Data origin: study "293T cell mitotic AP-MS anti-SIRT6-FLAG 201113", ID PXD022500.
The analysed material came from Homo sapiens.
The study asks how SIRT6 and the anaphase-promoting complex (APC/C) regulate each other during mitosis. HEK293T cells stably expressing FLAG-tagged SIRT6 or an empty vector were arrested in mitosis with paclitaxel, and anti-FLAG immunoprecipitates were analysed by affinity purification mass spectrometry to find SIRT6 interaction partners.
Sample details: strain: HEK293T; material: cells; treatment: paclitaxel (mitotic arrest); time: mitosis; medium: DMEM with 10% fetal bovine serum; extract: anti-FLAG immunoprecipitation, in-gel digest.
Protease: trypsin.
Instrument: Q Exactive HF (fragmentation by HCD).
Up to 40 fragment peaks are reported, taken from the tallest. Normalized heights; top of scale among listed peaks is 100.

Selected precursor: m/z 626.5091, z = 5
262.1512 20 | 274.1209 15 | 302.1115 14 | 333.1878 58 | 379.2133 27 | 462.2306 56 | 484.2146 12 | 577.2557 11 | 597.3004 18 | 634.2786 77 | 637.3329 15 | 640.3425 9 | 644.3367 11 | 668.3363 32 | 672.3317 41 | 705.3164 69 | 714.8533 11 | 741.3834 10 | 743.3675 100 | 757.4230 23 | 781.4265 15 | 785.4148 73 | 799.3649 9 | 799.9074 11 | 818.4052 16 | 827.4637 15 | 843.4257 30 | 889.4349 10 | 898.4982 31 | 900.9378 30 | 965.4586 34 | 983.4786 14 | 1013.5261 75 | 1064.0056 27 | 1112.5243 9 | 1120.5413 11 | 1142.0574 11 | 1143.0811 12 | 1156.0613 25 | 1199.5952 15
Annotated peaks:
* 262.1512 = y2+
* 274.1209 = int DW-CO
* 302.1115 = int DW
* 333.1878 = y3+
* 462.2306 = y4+
* 484.2146 = int PDRD
* 597.3004 = int PDRDL
* 634.2786 = y5+
* 637.3329 = y11++
* 644.3367 = a6+
* 668.3363 = int PDRDLA
* 672.3317 = b6+
* 705.3164 = y6+
* 743.3675 = y13++
* 757.4230 = a7+
* 785.4148 = b7+
* 799.9074 = y14++
* 818.4052 = y7+
* 843.4257 = y15++
* 889.4349 = y8+
* 898.4982 = b8+
* 900.9378 = y16++
* 965.4586 = y17++
* 1013.5261 = b9+
* 1064.0056 = b18++
* 1120.5413 = b19++
* 1156.0613 = b20++
* 1199.5952 = b10+
Sequence: GELRDTILDWEDSLPDRDLALAD[+57.0215]EASR (75%)